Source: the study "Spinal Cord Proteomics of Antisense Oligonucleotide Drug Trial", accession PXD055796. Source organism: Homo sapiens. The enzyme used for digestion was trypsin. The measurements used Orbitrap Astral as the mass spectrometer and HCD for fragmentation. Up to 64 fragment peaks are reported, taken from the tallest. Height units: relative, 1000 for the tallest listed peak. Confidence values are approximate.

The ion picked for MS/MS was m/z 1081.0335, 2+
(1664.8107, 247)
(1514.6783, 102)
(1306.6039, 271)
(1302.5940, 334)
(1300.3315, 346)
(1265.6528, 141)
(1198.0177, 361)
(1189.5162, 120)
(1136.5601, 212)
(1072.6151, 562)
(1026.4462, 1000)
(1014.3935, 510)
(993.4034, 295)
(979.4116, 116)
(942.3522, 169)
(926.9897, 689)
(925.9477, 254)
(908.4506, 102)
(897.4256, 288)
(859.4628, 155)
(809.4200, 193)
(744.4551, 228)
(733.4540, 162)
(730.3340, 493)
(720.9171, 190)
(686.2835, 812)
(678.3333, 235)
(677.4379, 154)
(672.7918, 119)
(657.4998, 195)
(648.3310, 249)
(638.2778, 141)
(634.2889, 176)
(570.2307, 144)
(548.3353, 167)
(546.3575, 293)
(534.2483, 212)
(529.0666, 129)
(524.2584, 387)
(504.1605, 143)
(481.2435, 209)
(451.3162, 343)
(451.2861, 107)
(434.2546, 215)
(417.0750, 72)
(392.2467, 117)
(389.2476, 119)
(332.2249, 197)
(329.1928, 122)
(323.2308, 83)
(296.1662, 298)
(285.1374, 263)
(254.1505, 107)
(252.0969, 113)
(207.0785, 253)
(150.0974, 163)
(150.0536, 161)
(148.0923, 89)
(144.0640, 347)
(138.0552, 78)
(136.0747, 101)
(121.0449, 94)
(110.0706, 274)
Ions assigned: y1 +K(tmtpro) (451.3162), y4 +YMN (859.4628), b1 +(tmtpro)-S (392.2467), b6 (897.4256), b7 +E (1026.4462), b8 +Y (1189.5162), b9 +I (1302.5940), y2-NH3 (548.3353), y11-H2O (1664.8107), a2 (451.2861), Y immonium (136.0747)
Suggested sequence: (tmtpro)-SSSSDEEYIYMNK(tmtpro)
Match probability: 0.98
Mods: a TMTpro tag on the N-terminus and a TMTpro tag on K13; Molecular formula: C81[13C]14H147N17[15N]4O33S; Calculated mass: 2160.0542 Da; Precursor error: -0.8 ppm; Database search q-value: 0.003; Protein match: Actin filament-associated protein 1-like 2 (AFAP1L2, Q8N4X5); Residues: 47-59; Taxon: Homo sapiens; Stretches of unproven order: S2-E6, Y10-N12